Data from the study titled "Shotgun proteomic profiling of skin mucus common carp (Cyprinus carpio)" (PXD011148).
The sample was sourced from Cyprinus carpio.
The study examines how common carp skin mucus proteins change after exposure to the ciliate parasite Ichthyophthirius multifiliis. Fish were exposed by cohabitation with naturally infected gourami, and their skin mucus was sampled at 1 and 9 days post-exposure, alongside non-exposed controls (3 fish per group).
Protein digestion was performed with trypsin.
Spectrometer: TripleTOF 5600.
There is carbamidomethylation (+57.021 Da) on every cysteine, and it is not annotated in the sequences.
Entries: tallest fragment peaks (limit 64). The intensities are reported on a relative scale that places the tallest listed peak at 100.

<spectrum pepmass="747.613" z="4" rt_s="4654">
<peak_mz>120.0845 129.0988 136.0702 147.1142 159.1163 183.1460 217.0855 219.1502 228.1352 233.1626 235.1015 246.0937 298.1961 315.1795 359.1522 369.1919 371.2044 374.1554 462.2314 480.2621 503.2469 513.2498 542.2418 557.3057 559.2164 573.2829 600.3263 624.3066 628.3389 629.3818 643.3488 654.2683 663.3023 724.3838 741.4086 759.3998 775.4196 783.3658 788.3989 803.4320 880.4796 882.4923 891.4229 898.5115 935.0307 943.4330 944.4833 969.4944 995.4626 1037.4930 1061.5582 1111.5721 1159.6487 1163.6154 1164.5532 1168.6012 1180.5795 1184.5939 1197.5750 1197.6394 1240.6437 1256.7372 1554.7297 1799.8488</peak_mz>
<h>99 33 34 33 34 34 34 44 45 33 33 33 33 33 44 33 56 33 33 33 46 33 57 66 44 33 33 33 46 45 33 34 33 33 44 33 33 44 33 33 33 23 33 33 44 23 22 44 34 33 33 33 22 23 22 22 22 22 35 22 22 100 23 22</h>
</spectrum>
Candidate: VFTNPLSWGDAEVTCLNNGGNLASVHSK - highly likely
PTMs: only the fixed ones | Elemental formula: C129H199N37O43S | Bonds covered: 10 of 27 | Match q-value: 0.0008 | Observed mass: 2986.423 Da | Order taken from the database: V1-N4, P5-S7, W8-D10, E12-L16, G19-L22, S24-V25, H26-S27
Ions assigned: 557.3057 is y5; 371.2044 is y3; 628.3389 is y6; 969.4944 is y10; 219.1502 is a2; 1197.5750 is y12; 624.3066 is y18^3+; 147.1142 is y1; 462.2314 is b4; 759.3998 is b7; 891.4229 is y17-H2O^2+; 1554.7297 is y15-NH3; 1799.8488 is y17; 1180.5795 is y12-NH3